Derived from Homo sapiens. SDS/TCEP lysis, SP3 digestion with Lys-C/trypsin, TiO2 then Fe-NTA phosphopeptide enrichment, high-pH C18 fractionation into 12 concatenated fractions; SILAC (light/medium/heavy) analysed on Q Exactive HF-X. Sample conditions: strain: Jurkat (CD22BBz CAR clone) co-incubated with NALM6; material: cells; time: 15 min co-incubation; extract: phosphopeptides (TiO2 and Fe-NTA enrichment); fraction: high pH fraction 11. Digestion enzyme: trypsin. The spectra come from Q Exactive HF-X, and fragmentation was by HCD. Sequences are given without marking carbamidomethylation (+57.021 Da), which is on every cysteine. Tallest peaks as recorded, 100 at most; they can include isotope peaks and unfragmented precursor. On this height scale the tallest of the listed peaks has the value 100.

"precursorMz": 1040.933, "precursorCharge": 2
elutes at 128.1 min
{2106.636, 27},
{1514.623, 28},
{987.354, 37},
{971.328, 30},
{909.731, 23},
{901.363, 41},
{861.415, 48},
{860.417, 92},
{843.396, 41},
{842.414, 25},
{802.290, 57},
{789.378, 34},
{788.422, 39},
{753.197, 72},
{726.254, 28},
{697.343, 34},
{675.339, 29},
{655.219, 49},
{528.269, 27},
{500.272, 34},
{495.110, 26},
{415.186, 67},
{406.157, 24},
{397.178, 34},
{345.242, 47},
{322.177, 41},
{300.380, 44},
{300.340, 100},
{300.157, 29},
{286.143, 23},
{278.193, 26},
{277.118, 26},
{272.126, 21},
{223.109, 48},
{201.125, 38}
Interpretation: EVADIFNAPS[+79.9663]DDEEFVGF
How sure: confident, 99%
Modified residues: phosphorylation on S10; Elemental formula: C90H126N19O36P; Calculated mass: 2079.8350 Da; Explained intensity: 51%; Bond coverage: 8 of 17; Protein match: Cell division cycle-associated 7-like protein (CDCA7L, Q96GN5); Residues: 12-29; Precursor neutral mass: 2079.851 Da; Residues the ladder does not order: E1-A3, P9-F15, G17-F18
Fragment annotation: 223.109 y2, 322.177 y3, 300.157 b3, 415.186 b4, 528.269 b5, 675.339 b6, 789.378 b7, 860.417 b8, 397.178 b4-H2O, 842.414 b8-H2O, 843.396 b8-NH3, 1514.623 b14-H3PO4, 201.125 a2, 500.272 a5, 286.143 internal-VAD, 753.197 internal-PS[+79.9663]DDEE, 861.415 b8 M+1